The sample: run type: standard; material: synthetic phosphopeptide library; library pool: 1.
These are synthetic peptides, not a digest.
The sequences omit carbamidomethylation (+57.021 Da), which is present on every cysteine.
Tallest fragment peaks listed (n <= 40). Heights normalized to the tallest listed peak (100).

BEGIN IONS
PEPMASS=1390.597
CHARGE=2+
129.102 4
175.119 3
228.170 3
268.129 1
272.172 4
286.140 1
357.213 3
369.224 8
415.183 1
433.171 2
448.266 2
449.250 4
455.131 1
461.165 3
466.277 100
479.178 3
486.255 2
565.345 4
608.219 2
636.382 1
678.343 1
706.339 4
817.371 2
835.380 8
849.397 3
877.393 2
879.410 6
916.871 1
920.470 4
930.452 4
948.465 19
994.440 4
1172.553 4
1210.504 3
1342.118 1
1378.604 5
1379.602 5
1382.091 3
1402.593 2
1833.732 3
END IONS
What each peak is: y1 +R at 175.119, y2 +P at 272.172, y3 +P at 369.224, y4 +P at 466.277, y5 +V at 565.345, y6 +A at 636.382, y7 +Y(ph) at 879.410, y8 +D at 994.440, y10 +TD at 1210.504, y12 +PA at 1378.604, y15++ +PY(ph)N at 916.871, b2 +VK at 228.170, b3 +E at 357.213, b4 +E at 486.255, b6 +GY at 706.339, b7 +E at 835.380, b8 +L at 948.465, b11 +PY(ph)N at 1402.593, y4-H2O at 448.266, y4-NH3 at 449.250, b7-H2O at 817.371, b8-H2O at 930.452, a6 at 678.343, a8 at 920.470, p-NH3++ at 1382.091, int(PY(ph)N) at 455.131, int(EEGY) at 479.178, y12 isotope at 1379.602
Peptide: VKEEGYELPY(ph)NPATDDY(ph)AVPPPR
Estimated probability: 99%
Chemical formula: C119H176N28O45P2
Theoretical neutral mass: 2779.1820 Da
Backbone bonds with an ion: 16 of 22
Measured neutral mass: 2779.179 Da
Stretches of unproven order: V1-K2, G5-Y6, P9-N11, P12-A13, T14-D15